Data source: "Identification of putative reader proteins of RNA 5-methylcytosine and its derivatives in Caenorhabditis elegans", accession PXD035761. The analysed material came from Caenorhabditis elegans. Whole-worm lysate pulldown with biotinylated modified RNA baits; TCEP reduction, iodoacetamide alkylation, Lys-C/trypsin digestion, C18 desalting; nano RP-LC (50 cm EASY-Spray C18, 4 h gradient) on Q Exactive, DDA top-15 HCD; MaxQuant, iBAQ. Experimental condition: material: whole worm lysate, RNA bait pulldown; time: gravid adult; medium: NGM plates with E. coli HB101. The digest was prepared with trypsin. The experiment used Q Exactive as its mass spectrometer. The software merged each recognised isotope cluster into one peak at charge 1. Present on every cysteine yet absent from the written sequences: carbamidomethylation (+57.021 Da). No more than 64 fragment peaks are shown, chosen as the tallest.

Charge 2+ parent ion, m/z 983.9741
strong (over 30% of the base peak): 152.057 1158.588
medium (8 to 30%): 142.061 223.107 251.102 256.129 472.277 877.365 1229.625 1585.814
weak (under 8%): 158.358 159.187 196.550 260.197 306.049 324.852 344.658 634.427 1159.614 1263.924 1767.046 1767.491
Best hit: SYMPASTAPTSASATAPDLK (fairly confident)
PTMs: none; Elemental formula: C84H135N21O31S; Calculated monoisotopic mass: 1965.9354 Da; Error: -0.9 ppm; Intensity explained: 40%; Bonds covered: 6 of 19; Taxon: Caenorhabditis elegans; Residues whose order the peaks leave open: S1-Y2, P4-T7, P9-A16, P17-D18, L19-K20
Explained peaks: a2 at 223.107, b2 at 251.102, int(PAS) at 256.129, y2 at 260.197, y4 at 472.277, y12 at 1158.588, y13 at 1229.625, y17 at 1585.814